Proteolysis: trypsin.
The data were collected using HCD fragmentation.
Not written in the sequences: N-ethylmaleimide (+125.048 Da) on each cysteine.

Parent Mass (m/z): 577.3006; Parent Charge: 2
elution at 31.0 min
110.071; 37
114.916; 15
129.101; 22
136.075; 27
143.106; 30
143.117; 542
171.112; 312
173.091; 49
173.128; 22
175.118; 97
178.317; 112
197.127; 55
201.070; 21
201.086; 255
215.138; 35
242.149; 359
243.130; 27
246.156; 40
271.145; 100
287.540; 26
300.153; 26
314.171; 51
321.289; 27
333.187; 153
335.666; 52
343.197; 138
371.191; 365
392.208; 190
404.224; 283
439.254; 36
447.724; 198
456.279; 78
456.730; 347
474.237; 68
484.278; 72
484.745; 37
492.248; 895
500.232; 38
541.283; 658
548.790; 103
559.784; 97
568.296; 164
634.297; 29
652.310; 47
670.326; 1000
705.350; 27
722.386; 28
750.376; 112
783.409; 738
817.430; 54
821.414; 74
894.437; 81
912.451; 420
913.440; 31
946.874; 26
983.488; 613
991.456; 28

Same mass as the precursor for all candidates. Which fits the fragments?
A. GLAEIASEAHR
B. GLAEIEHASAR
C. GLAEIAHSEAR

Chosen: B (GLAEIEHASAR). Matched fragment ions of the b and y series: 15 for A, 21 for B and 16 for C.

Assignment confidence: 0.99
Ions assigned:
  175.118 y1+
  246.156 y2+
  333.187 y3+
  404.224 y4+
  541.283 y5+
  271.145 y5++
  670.326 y6+
  335.666 y6++
  783.409 y7+
  392.208 y7++
  912.451 y8+
  456.730 y8++
  983.488 y9+
  492.248 y9++
  548.790 y10++
  171.112 b2+
  242.149 b3+
  371.191 b4+
  484.278 b5+
  750.376 b7+
  821.414 b8+
  652.310 y6-H2O+
  894.437 y8-H2O+
  447.724 y8-H2O++
  143.117 a2+
  343.197 a4+
  456.279 a5+
  722.386 a7+
  568.296 p-H2O++
  173.091 internal-AE-CO
  201.086 internal-AE
  314.171 internal-LAE
  110.071 imm(H)